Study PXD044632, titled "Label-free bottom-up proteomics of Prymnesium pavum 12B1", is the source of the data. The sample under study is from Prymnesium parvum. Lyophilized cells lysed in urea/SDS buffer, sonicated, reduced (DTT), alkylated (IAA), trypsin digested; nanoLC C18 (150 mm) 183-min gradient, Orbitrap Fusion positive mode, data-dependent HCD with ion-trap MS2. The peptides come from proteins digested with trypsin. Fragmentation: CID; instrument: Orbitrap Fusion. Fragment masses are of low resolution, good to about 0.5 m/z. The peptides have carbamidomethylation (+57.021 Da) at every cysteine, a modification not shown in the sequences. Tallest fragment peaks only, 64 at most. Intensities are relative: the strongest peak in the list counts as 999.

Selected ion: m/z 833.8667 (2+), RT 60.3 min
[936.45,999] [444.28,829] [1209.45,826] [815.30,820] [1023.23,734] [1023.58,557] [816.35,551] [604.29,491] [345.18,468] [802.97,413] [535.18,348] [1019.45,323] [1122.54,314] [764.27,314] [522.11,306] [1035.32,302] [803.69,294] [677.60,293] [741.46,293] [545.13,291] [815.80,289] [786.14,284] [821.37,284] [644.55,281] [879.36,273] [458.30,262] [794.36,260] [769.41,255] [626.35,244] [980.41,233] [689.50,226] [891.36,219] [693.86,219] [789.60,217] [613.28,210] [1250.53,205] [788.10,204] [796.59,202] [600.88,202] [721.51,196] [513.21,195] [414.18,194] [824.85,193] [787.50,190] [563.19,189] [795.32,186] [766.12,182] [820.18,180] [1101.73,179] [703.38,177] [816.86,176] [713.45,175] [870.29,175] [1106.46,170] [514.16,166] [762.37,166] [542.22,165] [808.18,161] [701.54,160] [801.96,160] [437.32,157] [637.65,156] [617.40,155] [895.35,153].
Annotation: 345.18 is b3 | 444.28 is y4 | 458.30 is b4 | 545.13 is b5 | 604.29 is y5 | 626.35 is b6-H2O | 644.55 is b6 | 713.45 is b7-H2O | 764.27 is y6 | 824.85 is p-H2O^2 | 879.36 is y7 | 936.45 is y8 | 1023.23 is y9 | 1122.54 is y10 | 1209.45 is y11
Peptide candidates:
  LACLSVSGDCCPTAR - 99%
Elemental formula: C65H111N21O24S3 | Matched intensity: 36% | Backbone bonds with an ion: 9 of 14 | From protein: IPT/TIG domain-containing protein (AB1Y20_011453, A0AB34IPK9) | Location: 1250-1264 | Taxon: Prymnesium parvum | Order not shown by the fragments: L1-C3, P12-R15